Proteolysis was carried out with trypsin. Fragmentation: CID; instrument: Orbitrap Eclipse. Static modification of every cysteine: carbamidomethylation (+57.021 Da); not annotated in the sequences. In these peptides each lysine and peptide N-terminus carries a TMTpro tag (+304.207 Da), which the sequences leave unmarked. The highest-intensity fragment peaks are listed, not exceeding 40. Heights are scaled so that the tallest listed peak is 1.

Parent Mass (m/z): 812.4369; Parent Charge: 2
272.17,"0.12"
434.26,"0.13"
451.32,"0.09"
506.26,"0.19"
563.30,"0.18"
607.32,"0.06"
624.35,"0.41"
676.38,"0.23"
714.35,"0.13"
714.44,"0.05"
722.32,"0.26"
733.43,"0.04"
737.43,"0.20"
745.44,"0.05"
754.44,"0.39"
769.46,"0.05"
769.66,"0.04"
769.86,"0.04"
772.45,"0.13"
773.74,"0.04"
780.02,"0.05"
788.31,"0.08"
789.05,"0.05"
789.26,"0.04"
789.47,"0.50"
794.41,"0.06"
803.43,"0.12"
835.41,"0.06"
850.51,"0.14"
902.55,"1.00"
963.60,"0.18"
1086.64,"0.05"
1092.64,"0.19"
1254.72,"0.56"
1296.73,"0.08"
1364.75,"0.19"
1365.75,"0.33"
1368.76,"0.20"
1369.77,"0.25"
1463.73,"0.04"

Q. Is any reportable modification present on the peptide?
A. The answer is yes: phosphorylation on S9.

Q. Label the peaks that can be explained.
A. 272.17 y2 +PR, 722.32 y6, 835.41 y7 +L, 434.26 b1 +E, 563.30 b2 +E, 676.38 b3 +L, 789.47 b4 +L, 902.55 b5 +L, 1086.64 b7 +PS, 624.35 y6-H3PO4, 737.43 y7-H3PO4, 850.51 y8-H3PO4, 963.60 y9-H3PO4, 1092.64 y10-H3PO4, 1254.72 b9-H3PO4, 803.43 prec-H2O^2

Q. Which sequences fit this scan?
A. EELLLPSVS(+79.97)PR [0.99]

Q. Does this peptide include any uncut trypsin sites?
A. No.